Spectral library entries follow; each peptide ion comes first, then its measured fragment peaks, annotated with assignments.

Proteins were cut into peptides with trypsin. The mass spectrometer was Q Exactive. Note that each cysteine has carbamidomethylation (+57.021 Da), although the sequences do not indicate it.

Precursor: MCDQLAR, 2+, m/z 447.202
<peaks>
101.071 = 88 <imm(Q)>
102.056 = 21
104.053 = 812 <imm(M)>
112.088 = 15 <imm(R-NH3)>
120.081 = 43
129.066 = 67
129.102 = 105
130.086 = 21
133.043 = 98 <imm(C(cam))>
147.076 = 22
147.113 = 43
149.074 = 415
157.061 = 14
158.093 = 21 <y1-NH3>
168.827 = 17
175.073 = 15
175.090 = 54
175.119 = 277 <y1>
185.056 = 17
186.123 = 17
204.134 = 15
210.021 = 18
219.062 = 16
229.130 = 22 <y2-NH3>
230.060 = 19
244.093 = 96 <int(DQ)>
246.156 = 159 <y2>
264.083 = 78 <a2>
275.052 = 60
276.064 = 90 <int(CD)>
288.203 = 66
292.078 = 90 <b2>
342.215 = 33 <y3-NH3>
357.178 = 45 <int(DQL)>
359.195 = 106
359.247 = 122
361.026 = 18
372.674 = 21 <y6-H2O^2>
373.171 = 20 <y6-NH3^2>
381.683 = 51 <y6^2>
390.677 = 14
404.124 = 84 <int(CDQ)>
407.105 = 18 <b3>
438.235 = 37
453.208 = 17
469.286 = 21 <y4-H2O>
470.270 = 101 <y4-NH3>
474.231 = 35
487.298 = 506 <y4>
517.205 = 17 <int(CDQL)>
519.276 = 52
552.276 = 69
563.264 = 86
585.298 = 41 <y5-NH3>
602.325 = 879 <y5>
618.346 = 18
621.298 = 19
679.406 = 19
719.348 = 51
744.339 = 36 <y6-H2O>
745.329 = 53 <y6-NH3>
762.355 = 1000 <y6>
765.358 = 49
772.340 = 42
</peaks>
Probability correct: 99%

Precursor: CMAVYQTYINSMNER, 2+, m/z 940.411
<peaks>
133.043 = 61 <a1>
175.119 = 218 <y1>
216.080 = 128
264.084 = 219 <a2>
292.079 = 410 <b2>
363.115 = 1000 <b3>
462.185 = 83 <b4>
645.385 = 73
698.393 = 118
750.318 = 288 <y6>
863.397 = 222 <y7>
1026.463 = 302 <y8>
1127.502 = 369 <y9>
1255.567 = 323 <y10>
1418.643 = 715 <y11>
1517.711 = 106 <y12>
</peaks>
Probability correct: 99%

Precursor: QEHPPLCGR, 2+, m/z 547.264
<peaks>
110.072 = 508 <imm(H)>
112.087 = 18 <imm(R-NH3)>
115.087 = 35
129.102 = 106
143.082 = 62
147.113 = 51
156.076 = 17
158.092 = 22 <y1-NH3>
173.129 = 24
175.119 = 177 <y1>
201.123 = 118
212.104 = 63
214.119 = 61
216.136 = 22
226.155 = 25
230.115 = 16 <a2>
234.145 = 119
235.120 = 55 <int(HP)>
240.098 = 150 <b2-H2O>
244.167 = 22
249.099 = 16 <int(EH-H2O)>
259.142 = 35
267.110 = 35 <int(EH)>
276.167 = 17
288.205 = 31
301.657 = 16 <y5^2>
314.206 = 16
315.203 = 24
334.153 = 22
347.232 = 63
350.145 = 58
350.186 = 288 <y6^2>
359.148 = 28
360.188 = 32
377.157 = 177 <b3-H2O>
378.140 = 173 <b3-NH3>
392.161 = 18
395.165 = 109 <b3>
401.243 = 20
409.711 = 25
418.714 = 118 <y7^2>
503.295 = 33
505.257 = 21 <y4>
511.281 = 32
530.293 = 63
538.255 = 126 <p-H2O^2>
538.756 = 142 <p-NH3^2>
543.262 = 32
602.307 = 276 <y5>
639.330 = 19
677.397 = 22
681.377 = 68
682.339 = 57 <y6-NH3>
699.360 = 1000 <y6>
810.427 = 57
836.427 = 97 <y7>
881.471 = 25
952.499 = 20
1049.972 = 19
</peaks>
Probability correct: 99%